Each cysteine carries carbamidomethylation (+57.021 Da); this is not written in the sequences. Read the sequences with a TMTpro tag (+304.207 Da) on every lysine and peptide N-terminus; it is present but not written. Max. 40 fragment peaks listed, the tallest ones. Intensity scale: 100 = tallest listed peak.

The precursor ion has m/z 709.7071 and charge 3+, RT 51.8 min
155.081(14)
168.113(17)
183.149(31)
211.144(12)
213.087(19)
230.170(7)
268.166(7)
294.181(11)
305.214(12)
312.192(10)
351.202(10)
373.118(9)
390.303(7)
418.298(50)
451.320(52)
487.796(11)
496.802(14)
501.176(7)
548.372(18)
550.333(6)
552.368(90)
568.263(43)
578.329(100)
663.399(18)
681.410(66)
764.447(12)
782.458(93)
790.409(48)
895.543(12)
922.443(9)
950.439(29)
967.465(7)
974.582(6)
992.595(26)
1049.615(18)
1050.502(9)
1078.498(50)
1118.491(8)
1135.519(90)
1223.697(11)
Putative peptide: ICPDCQGPLTETK 99%
Modifications: only the fixed ones; Formula: C78[13C]14H153N19[15N]4O29S2; Monoisotopic mass: 2126.0997 Da; Bond coverage: 11 of 12; Protein match: Probable proline--tRNA ligase, mitochondrial (Pars2, Q8CFI5); Protein positions: 291-303; Observed mass: 2126.099 Da; Residues the ladder does not order: P3-D4
Peak assignments: 155.081 is int GP; 183.149 is int PL-CO; 211.144 is int PL; 213.087 is int PD; 268.166 is int GPL; 294.181 is int PLT-H2O; 305.214 is intact tag; 312.192 is int PLT; 373.118 is int CPD; 390.303 is a(1); 418.298 is b(1); 451.320 is y(1); 487.796 is y(6)-H2O²⁺; 496.802 is y(6)²⁺; 501.176 is int PDCQ; 550.333 is a(2); 552.368 is y(2); 578.329 is b(2); 663.399 is y(3)-H2O; 681.410 is y(3); 764.447 is y(4)-H2O; 782.458 is y(4); 790.409 is b(4); 895.543 is y(5); 922.443 is a(5); 950.439 is b(5); 974.582 is y(6)-H2O; 992.595 is y(6); 1049.615 is y(7); 1050.502 is a(6); 1078.498 is b(6); 1118.491 is b(7)-NH3; 1135.519 is b(7)

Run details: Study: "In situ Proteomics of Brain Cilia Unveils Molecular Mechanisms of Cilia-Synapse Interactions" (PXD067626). Origin (species): Mus musculus. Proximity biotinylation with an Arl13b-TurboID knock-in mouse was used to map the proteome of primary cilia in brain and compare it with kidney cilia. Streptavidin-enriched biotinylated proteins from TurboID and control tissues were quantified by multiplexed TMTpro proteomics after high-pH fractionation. Sample details: extract: streptavidin-enriched biotinylated proteins; fraction: fraction 5. The peptides result from digestion with trypsin. The method of fragmentation was HCD.